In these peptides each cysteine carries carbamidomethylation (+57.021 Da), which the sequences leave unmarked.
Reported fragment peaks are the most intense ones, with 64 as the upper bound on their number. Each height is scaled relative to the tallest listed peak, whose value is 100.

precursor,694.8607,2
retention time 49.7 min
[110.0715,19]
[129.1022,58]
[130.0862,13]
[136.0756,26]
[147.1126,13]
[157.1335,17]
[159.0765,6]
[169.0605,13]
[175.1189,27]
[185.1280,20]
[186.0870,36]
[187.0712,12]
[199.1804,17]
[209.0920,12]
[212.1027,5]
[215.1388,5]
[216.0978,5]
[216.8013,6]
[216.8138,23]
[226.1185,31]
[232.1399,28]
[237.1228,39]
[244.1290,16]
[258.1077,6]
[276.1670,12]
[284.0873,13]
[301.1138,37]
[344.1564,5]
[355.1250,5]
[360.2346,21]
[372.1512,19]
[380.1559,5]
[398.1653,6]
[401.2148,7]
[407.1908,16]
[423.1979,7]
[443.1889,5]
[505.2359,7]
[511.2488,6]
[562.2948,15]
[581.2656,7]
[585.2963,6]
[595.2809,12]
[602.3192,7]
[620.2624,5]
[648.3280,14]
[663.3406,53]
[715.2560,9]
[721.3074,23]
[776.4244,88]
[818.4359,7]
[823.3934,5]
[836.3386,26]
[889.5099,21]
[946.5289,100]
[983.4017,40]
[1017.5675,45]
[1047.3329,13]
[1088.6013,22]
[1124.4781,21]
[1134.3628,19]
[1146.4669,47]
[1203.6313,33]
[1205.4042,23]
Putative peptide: GQDAAGIITSDGKR
Conf.: 99%
Formula: C56H97N19O22 | Precursor error: +0.9 ppm | Matched intensity: 47% | Cleavages seen: 10 of 13 | Observed mass: 1387.707 Da | Residues whose order the peaks leave open: G1-Q2, S10-D11, G12-K13
What each peak is: 946.5289 -> y9; 776.4244 -> y7; 663.3406 -> y6; 1017.5675 -> y10; 301.1138 -> b3; 186.0870 -> b2; 1203.6313 -> y12; 175.1189 -> y1; 1088.6013 -> y11; 360.2346 -> y3; 889.5099 -> y8; 372.1512 -> b4; 562.2948 -> y5; 169.0605 -> b2-NH3; 284.0873 -> b3-NH3; 187.0712 -> internal DA; 595.2809 -> b7-H2O; 602.3192 -> y12++; 258.1077 -> internal DAA; 159.0765 -> internal DA-CO; 443.1889 -> b5; 215.1388 -> internal IT; 344.1564 -> a4; 355.1250 -> b4-NH3

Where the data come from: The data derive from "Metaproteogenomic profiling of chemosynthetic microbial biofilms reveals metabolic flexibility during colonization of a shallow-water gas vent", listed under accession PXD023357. Proteins were digested with trypsin.